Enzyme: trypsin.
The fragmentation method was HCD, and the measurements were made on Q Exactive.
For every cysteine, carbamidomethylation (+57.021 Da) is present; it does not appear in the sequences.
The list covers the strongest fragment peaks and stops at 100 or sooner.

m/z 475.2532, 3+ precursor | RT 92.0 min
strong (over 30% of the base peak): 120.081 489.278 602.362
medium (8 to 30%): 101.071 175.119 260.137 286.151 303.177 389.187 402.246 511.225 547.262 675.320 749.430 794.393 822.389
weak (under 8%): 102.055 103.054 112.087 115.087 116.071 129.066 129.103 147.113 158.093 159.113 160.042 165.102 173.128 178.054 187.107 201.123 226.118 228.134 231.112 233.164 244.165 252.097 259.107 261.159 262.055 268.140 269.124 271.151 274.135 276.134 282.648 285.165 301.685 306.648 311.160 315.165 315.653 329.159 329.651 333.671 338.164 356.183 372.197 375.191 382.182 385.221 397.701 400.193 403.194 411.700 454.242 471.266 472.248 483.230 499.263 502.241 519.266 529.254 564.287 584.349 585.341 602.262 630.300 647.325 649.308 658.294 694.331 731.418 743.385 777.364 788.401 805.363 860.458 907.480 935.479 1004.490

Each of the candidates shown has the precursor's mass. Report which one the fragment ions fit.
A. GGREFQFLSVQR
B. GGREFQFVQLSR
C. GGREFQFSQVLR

(A)

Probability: 0.99
Peak labels: 101.071 is imm Q; 102.055 is imm E; 112.087 is imm R-NH3; 120.081 is imm F; 158.093 is y1-NH3; 159.113 is SV-CO internal; 173.128 is LS-CO internal; 175.119 is y1; 187.107 is SV internal; 201.123 is LS internal; 228.134 is VQ internal; 233.164 is FL-CO internal; 261.159 is FL internal; 271.151 is b3; 274.135 is b5++; 276.134 is FQ internal; 285.165 is y2-H2O; 286.151 is y2-NH3; 301.685 is y5++; 303.177 is y2; 315.165 is SVQ internal; 329.159 is b6-H2O++; 329.651 is b6-NH3++; 338.164 is b6++; 372.197 is a4; 382.182 is b4-H2O; 385.221 is y3-NH3; 400.193 is b4; 402.246 is y3; 411.700 is b7++; 471.266 is y4-H2O; 472.248 is y4-NH3; 489.278 is y4; 519.266 is a5; 529.254 is b5-H2O; 547.262 is b5; 584.349 is y5-H2O; 585.341 is y5-NH3; 602.362 is y5; 647.325 is a6; 658.294 is b6-NH3; 675.320 is b6; 731.418 is y6-H2O; 749.430 is y6; 794.393 is a7; 805.363 is b7-NH3; 822.389 is b7; 860.458 is y7-NH3; 907.480 is a8; 935.479 is b8; 1004.490 is b9-H2O